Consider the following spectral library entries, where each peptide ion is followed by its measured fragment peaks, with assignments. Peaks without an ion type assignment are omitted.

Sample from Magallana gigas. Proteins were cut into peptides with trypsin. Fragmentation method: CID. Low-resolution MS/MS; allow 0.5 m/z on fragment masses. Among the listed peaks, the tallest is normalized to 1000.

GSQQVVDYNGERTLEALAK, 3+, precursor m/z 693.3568
productMz 401.14; height 21; label b4
productMz 482.36; height 33; label b5-H2O
productMz 483.27; height 52; label b5-NH3
productMz 500.27; height 118; label b5
productMz 501.34; height 18; label b5 M+1
productMz 544.51; height 22; label y10^2
productMz 599.34; height 40; label b6
productMz 601.57; height 45; label y11^2
productMz 639.79; height 144; label y17-H2O^3 or y17-NH3^3
productMz 645.67; height 100; label y17^3
productMz 683.14; height 127; label y12^2
productMz 740.66; height 255; label y13^2
productMz 790.19; height 1000; label y14^2
productMz 839.75; height 293; label y15^2
productMz 903.74; height 282; label y16^2
productMz 967.83; height 27; label y17^2
Posterior probability: 0.99